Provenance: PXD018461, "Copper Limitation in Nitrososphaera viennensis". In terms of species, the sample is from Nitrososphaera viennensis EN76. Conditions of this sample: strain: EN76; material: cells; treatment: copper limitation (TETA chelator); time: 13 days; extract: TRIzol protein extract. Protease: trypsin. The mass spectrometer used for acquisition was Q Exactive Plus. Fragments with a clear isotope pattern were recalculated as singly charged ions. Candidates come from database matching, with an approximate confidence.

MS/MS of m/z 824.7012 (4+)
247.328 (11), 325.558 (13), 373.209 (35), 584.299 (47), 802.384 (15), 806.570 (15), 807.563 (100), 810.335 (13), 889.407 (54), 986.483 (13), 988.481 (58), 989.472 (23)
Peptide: AVRPLTEIKSVESIVTELQTIVSSMPNPEK - uncertain
Observed mass: 3294.776 Da
Peak annotations:
247.328 11 none
325.558 13 none
373.209 35 y3+
584.299 47 y5+
802.384 15 y7+
806.570 15 none
807.563 100 none
810.335 13 none
889.407 54 y8+
986.483 13 none
988.481 58 y9+
989.472 23 none